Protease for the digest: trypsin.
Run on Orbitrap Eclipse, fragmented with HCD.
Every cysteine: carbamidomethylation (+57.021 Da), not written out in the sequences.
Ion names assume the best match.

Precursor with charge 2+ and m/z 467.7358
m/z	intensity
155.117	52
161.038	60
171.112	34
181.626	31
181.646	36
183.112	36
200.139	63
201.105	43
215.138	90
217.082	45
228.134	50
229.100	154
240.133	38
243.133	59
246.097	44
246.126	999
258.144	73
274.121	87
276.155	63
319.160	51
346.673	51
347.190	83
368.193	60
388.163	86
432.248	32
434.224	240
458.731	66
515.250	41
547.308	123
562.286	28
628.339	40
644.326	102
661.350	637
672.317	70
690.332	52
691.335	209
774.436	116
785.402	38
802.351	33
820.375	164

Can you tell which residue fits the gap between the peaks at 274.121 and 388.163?
For a gap of 114.042, the match is asparagine (N), with residue mass 114.043.

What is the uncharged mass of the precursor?
The neutral mass is 933.457 Da, from (m/z − 1.00728) × 2.

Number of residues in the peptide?
8 residues long.

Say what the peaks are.
y2 +EK 276.155 | y3 +A 347.190 | y4 +S 434.224 | y5 +L 547.308 | y6 +N 661.350 | y7 +I 774.436 | b2 +CI 274.121 | b3 +N 388.163 | y2-H2O 258.144 | y6-NH3 644.326 | a2 246.126 | p-H2O^2+ 458.731 | int. IN-CO 200.139 | int. IN 228.134

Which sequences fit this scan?
CINLSAEK
Chance of being right: 99%

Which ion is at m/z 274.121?
m/z 274.121 corresponds to b2, i.e. the first 2 residues (CI), charge 1+.

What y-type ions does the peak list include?
y2, y3, y4, y5, y6 and y7.

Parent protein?
Phosphoenolpyruvate carboxykinase (ATP) (PCK1, P10963), residues 291 to 298.

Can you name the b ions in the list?
b2 and b3.